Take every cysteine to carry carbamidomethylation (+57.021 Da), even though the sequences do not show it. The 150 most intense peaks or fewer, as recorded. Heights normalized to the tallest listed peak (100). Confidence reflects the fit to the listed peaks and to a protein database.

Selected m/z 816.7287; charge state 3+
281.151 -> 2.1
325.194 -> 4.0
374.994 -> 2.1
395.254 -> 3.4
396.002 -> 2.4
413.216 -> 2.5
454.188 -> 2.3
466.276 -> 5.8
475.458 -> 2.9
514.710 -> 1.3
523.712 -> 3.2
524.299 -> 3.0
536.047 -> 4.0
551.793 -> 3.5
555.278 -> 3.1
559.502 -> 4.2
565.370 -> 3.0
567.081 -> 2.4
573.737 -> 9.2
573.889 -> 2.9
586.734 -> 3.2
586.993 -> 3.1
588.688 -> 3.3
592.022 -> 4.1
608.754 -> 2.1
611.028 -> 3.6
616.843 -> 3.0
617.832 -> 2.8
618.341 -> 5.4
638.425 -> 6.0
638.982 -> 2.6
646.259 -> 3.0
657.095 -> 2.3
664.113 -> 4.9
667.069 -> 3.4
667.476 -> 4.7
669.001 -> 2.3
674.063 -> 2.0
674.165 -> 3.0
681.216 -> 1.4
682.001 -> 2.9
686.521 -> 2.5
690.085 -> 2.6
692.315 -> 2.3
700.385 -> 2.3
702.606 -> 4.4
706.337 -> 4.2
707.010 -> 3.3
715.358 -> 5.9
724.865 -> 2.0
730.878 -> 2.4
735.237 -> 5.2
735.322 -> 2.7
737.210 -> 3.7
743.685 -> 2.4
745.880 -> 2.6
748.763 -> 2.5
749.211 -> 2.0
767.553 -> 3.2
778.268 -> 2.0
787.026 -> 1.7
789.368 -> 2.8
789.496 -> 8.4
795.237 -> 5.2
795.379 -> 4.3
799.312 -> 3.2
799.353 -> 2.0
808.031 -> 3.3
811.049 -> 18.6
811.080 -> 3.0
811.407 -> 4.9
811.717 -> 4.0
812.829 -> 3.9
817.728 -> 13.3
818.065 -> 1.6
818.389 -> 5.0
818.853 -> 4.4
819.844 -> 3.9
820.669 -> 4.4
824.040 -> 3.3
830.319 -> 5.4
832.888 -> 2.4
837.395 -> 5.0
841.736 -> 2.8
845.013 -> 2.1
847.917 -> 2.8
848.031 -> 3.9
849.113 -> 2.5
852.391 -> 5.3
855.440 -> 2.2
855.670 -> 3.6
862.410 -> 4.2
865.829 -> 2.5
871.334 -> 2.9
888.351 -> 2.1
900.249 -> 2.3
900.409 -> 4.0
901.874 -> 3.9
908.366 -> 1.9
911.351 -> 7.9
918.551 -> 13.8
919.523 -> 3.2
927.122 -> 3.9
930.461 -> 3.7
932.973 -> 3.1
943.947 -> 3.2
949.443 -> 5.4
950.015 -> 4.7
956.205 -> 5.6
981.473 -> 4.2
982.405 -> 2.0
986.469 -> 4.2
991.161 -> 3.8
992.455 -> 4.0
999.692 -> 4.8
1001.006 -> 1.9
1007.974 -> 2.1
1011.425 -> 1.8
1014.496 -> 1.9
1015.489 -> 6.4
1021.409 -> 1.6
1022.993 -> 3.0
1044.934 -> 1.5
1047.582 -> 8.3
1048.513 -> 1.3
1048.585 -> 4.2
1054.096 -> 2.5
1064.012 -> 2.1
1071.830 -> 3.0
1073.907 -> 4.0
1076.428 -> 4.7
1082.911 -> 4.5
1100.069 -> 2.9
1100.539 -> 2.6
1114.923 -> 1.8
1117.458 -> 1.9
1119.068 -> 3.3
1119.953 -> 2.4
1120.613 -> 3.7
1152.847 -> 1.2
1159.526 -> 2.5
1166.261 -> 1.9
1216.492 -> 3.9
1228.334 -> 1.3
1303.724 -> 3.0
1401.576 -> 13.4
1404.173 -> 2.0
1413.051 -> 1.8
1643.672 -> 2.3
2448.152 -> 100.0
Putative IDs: {"ERTMYDDYAANAEEPIIYKR": "strong, 90%"}
Calculated monoisotopic mass: 2447.1427 Da | Mass error: +8.8 ppm | Backbone bonds with an ion: 7 of 19 | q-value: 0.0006 | Protein's organism: Chlamydomonas reinhardtii | Measured neutral mass: 2447.164 Da | Order not shown by the fragments: E1-D7, Y8-A9, N11-A12, P15-I17, Y18-R20
Fragment ions: 395.254 -> y6(2+), 466.276 -> y3, 524.299 -> y8(2+), 608.754 -> b10(2+), 616.843 -> y10(2+), 789.496 -> y6, 811.049 -> precursor-NH3(3+), 818.389 -> y14-NH3(2+), 830.319 -> b14(2+), 911.351 -> b7, 918.551 -> y7, 1047.582 -> y8, 1048.585 -> y8+i, 1216.492 -> b10, 1303.724 -> y11, 1401.576 -> b12, 2448.152 -> precursor

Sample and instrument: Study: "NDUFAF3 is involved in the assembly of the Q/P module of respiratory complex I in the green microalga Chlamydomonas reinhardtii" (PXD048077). The sample comes from Chlamydomonas reinhardtii. Experimental condition: material: purified mitochondria; extract: immunoprecipitation eluate. The proteins were cleaved with trypsin. Mass spectrometer used: Q Exactive.